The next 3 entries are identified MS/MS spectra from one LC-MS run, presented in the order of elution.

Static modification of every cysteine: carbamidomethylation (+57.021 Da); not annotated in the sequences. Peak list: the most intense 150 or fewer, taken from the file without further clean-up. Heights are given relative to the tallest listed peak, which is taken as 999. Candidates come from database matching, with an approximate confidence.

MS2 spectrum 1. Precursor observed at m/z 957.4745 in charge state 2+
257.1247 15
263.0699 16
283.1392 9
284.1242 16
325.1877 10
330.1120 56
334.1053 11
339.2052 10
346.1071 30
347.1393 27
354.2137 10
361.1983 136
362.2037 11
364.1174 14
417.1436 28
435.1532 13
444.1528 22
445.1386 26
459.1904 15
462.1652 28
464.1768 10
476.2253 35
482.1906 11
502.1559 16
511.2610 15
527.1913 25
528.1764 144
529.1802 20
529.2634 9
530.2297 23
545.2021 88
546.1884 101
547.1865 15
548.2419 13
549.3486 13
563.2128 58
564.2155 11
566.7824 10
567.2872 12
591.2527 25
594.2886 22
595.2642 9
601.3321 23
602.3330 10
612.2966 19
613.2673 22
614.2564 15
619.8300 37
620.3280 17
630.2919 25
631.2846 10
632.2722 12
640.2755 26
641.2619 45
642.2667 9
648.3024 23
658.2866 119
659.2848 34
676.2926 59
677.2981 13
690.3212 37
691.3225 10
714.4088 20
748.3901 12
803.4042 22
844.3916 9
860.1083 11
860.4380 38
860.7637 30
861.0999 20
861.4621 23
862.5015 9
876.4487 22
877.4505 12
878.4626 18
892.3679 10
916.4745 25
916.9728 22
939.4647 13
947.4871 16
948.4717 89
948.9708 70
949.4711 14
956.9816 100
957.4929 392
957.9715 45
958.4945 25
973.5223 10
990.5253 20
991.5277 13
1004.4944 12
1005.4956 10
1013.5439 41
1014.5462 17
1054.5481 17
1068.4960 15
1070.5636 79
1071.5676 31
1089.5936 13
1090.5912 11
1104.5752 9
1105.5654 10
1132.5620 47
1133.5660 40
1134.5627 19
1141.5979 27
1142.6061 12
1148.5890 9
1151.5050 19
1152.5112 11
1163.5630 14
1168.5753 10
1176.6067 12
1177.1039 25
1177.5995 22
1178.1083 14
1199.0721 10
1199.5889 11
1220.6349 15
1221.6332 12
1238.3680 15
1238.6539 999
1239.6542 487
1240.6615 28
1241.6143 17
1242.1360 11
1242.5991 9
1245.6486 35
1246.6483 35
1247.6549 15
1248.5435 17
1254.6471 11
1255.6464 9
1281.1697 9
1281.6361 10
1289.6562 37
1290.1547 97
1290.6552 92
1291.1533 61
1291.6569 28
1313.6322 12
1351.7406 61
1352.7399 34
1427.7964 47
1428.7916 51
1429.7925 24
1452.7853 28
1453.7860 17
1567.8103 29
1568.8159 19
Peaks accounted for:
ion	m/z
y2	361.1983
y3	476.2253
y4	591.2527
y5	690.3212
y6	803.4042
y8	1013.5439
y9	1070.5636
y10	1141.5979
y11	1238.6539
y11 2+	619.8300
y12	1351.7406
y13	1452.7853
y14	1567.8103
b3	347.1393
b4	462.1652
b5	563.2128
b6	676.2926
b8	844.3916
y11-H2O	1220.6349
b3-CH4SO	283.1392
b3-NH3	330.1120
b4-H2O	444.1528
b4-NH3	445.1386
b5-H2O	545.2021
b5-NH3	546.1884
b6-CH4SO	612.2966
b6-H2O	658.2866
a6	648.3024
precursor-H2O 2+	948.4717
internal M(ox)D	263.0699
internal AM(ox)D	334.1053
internal IPAG	339.2052
internal M(ox)DT-H2O	346.1071
internal M(ox)DT	364.1174
internal DDW	417.1436
internal AM(ox)DT	435.1532
y2 M+1	362.2037
b5-NH3 M+1	547.1865
b5 M+1	564.2155
y11 2+ M+1	620.3280
b6-H2O M+1	659.2848
b6 M+1	677.2981
y5 M+1	691.3225
precursor-H2O 2+ M+1	948.9708
precursor-H2O 2+ M+2	949.4711
y8 M+1	1014.5462
y9 M+1	1071.5676
y10 M+1	1142.6061
y11-H2O M+1	1221.6332
y11 M+1	1239.6542
y11 M+2	1240.6615
y12 M+1	1352.7399
y13 M+1	1453.7860
y14 M+1	1568.8159
Possible identities: {"QAM(ox)DTIPAGPIIVDDWR": "almost certain"}
Another precursor seems to contribute: IKEVYDGAAGQLPEGSTYEQMKPQIVEFLTQQPK, 4+, precursor 956.48. Ions: y5 601.3321, b6 748.3901, b8 876.4487, b9 947.4871, y8 990.5253, y9 1089.5936, b11 1132.5620, b12 1245.6486, y12 1427.7964

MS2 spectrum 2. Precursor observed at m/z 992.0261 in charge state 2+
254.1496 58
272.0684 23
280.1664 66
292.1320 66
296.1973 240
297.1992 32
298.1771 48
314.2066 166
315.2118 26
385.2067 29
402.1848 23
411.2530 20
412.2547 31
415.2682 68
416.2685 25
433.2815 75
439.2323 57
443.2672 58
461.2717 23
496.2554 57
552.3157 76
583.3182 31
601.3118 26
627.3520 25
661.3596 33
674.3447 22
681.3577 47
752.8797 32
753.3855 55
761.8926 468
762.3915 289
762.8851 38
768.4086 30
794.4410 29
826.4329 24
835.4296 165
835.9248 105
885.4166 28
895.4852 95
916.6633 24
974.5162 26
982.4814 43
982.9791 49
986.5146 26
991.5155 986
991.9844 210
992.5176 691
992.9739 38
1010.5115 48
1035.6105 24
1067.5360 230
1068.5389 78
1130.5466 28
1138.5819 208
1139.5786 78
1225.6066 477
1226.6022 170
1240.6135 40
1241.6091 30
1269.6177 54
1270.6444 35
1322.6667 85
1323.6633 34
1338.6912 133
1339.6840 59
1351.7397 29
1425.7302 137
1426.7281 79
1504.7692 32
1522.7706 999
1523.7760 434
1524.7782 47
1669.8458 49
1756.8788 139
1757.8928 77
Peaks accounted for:
ion	m/z
y3	439.2323
y4	552.3157
y5	681.3577
y6	794.4410
y7	895.4852
y8	1010.5115
y9	1067.5360
y10	1138.5819
y11	1225.6066
y12	1338.6912
y13	1425.7302
y14	1522.7706
y14 2+	761.8926
y15	1669.8458
y15 2+	835.4296
y16	1756.8788
b3	314.2066
b4	461.2717
y14-H2O	1504.7692
y14-H2O 2+	752.8797
y14-NH3 2+	753.3855
y15-H2O 2+	826.4329
b3-H2O	296.1973
b4-H2O	443.2672
b6-H2O	627.3520
a4	433.2815
internal PSL-H2O	280.1664
internal PSL	298.1771
internal PSLS	385.2067
b3-H2O M+1	297.1992
b3 M+1	315.2118
y14 2+ M+1	762.3915
y15 2+ M+1	835.9248
y9 M+1	1068.5389
y10 M+1	1139.5786
y11 M+1	1226.6022
y12 M+1	1339.6840
y13 M+1	1426.7281
y14 M+1	1523.7760
y14 M+2	1524.7782
y16 M+1	1757.8928
Possible identities: {"ILSFPSLSAGDTLELTYR": "almost certain"}

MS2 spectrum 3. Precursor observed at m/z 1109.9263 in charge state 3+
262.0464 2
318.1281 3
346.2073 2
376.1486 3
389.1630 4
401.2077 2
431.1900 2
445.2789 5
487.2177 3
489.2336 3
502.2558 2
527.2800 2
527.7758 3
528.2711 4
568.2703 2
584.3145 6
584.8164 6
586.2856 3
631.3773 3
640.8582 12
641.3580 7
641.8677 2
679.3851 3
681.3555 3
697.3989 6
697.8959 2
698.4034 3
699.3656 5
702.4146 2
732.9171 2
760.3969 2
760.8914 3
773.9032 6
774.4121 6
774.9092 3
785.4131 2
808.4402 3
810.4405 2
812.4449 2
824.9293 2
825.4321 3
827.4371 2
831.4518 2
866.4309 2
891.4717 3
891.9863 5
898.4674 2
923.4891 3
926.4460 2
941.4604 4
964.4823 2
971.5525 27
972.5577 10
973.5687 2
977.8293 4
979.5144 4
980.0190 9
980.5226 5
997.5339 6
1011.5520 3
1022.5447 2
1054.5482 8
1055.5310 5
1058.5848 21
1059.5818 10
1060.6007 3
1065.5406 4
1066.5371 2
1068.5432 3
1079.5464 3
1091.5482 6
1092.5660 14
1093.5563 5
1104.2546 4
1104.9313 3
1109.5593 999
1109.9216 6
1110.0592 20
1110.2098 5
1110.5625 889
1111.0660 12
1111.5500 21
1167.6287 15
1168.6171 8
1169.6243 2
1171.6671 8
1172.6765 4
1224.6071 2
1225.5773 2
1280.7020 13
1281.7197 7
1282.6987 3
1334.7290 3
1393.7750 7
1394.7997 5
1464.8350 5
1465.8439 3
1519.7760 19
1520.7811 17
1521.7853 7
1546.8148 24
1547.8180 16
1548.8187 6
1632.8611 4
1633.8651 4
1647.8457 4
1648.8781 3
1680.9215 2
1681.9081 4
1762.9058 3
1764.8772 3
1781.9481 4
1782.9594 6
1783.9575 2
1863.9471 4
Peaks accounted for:
ion	m/z
y3	346.2073
y4	445.2789
y6	631.3773
y7	702.4146
y10	971.5525
y11	1058.5848
y12	1171.6671
y13	1334.7290
y15	1546.8148
y15 2+	773.9032
y16	1647.8457
y17	1762.9058
y18	1863.9471
b6	584.3145
b9	941.4604
b10	1054.5482
b10 2+	527.7758
b11	1167.6287
b12	1280.7020
b12 2+	640.8582
b13	1393.7750
b13 2+	697.3989
b14	1464.8350
b14 2+	732.9171
b16	1680.9215
b17	1781.9481
b17 2+	891.4717
b19 2+	997.5339
precursor-NH3 3+	1104.2546
precursor 3+	1109.9216
internal TDT	318.1281
internal PDY	376.1486
internal PDYL	489.2336
internal PATASV	527.2800
b12 2+ M+1	641.3580
b13 2+ M+1	697.8959
b13 2+ M+2	698.4034
y10 M+1	972.5577
y10 M+2	973.5687
y11 M+1	1059.5818
y12 M+1	1172.6765
b14 M+1	1465.8439
y15 M+1	1547.8180
y15 M+2	1548.8187
b17 M+1	1782.9594
b17 M+2	1783.9575
Possible identities: {"AGTKPEELDLIIIATDTPDYLSPATASVVQAK": "almost certain"}

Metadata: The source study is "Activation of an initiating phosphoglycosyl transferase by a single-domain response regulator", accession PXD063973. Organism: Myxococcus xanthus DK 1622. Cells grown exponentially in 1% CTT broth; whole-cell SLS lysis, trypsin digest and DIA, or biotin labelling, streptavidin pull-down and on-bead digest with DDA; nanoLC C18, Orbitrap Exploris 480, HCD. Enzymatic digestion was performed using trypsin. Precursors were fragmented using HCD; instrument: Orbitrap Exploris 480.